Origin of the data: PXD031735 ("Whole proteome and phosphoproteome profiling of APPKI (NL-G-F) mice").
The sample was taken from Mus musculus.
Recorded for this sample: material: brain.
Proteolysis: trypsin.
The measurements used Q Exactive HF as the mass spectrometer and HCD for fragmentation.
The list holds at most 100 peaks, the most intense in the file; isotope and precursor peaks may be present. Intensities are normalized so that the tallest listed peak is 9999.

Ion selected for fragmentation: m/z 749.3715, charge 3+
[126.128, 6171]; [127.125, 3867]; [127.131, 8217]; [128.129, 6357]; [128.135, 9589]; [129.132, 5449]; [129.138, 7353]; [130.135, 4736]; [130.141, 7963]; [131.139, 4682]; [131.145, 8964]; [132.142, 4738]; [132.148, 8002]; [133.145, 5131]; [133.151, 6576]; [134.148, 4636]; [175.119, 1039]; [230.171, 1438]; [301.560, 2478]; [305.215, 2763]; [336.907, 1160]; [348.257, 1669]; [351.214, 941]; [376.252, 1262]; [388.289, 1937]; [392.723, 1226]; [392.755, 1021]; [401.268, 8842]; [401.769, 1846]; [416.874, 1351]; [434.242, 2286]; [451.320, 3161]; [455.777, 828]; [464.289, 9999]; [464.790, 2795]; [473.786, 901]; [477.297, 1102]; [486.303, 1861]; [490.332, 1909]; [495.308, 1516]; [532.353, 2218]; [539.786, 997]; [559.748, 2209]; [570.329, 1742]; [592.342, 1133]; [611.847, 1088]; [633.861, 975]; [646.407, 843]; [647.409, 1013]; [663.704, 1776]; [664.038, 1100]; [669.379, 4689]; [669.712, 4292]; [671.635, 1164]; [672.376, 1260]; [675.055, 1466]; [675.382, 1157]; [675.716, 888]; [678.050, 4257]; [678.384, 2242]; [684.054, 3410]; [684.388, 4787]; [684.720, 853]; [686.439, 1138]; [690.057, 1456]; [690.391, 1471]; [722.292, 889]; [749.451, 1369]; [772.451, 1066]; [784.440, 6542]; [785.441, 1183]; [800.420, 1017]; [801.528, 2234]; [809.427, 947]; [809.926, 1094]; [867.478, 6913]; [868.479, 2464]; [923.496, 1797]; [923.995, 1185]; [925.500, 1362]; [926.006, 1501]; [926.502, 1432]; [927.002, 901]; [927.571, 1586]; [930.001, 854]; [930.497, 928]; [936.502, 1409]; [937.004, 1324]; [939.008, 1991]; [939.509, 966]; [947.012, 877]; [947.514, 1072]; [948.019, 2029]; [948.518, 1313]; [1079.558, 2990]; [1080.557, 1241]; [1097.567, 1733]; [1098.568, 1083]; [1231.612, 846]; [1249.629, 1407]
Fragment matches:
451.320  y1 +K[TMTpro]
801.528  y4 +PPR
401.268  y4++
376.252  b1 +[TMTpro]-A
532.353  b2 +R
784.440  b4 +HD
392.723  b4++
392.755  y4-NH3++
486.303  y6-H3PO4++
592.342  y8-H3PO4++
867.478  b5-H3PO4
434.242  b5-H3PO4++
1079.558  b7-H3PO4
348.257  a1
351.214  int(PPR)
305.215  tag ion
126.128  tag reporter
127.125  tag reporter
127.131  tag reporter
128.129  tag reporter
128.135  tag reporter
129.132  tag reporter
129.138  tag reporter
130.135  tag reporter
130.141  tag reporter
131.139  tag reporter
131.145  tag reporter
132.142  tag reporter
132.148  tag reporter
133.145  tag reporter
133.151  tag reporter
134.148  tag reporter
401.769  y4++ isotope
785.441  b4 isotope
868.479  b5-H3PO4 isotope
1080.557  b7-H3PO4 isotope
Assignment: [TMTpro]-ARHDT[Phospho]PDTS[Phospho]PPRK[TMTpro], 0.98
Mods: a TMTpro tag on the N-terminus, phosphorylation on T5, phosphorylation on S9 and a TMTpro tag on K13 | Elemental formula: C77[13C]14H152N24[15N]4O33P2 | Calculated mass: 2245.0903 Da | Stretches of unproven order: H3-D4, T5-S9, P10-R12